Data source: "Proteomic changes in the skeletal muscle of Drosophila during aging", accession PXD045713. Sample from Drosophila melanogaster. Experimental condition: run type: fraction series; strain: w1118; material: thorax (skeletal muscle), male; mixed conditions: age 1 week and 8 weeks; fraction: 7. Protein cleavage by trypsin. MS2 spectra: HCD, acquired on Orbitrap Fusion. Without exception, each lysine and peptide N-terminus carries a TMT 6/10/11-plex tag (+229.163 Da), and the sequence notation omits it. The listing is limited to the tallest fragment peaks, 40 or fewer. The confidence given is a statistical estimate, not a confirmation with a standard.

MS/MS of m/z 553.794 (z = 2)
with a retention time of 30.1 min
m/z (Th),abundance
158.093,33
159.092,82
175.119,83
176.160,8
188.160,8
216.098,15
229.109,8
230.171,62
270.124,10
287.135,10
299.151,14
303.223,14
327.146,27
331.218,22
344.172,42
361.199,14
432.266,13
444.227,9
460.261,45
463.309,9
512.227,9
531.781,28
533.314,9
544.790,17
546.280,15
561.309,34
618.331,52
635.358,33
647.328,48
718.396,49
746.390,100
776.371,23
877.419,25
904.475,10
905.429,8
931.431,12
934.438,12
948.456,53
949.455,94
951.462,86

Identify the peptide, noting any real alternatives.
TETGQWR [confident]

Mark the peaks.
158.09 y1-NH3 | 159.09 immonium W | 175.12 y1 | 230.17 whole tag | 287.14 internal TGQ | 303.22 a1 | 331.22 b1 | 344.17 y2-NH3 | 361.20 y2 | 432.27 a2 | 460.26 b2 | 533.31 a3 | 544.79 p-H2O(2+) | 546.28 y4 | 561.31 b3 | 618.33 b4 | 647.33 y5 | 718.40 a5 | 746.39 b5 | 776.37 y6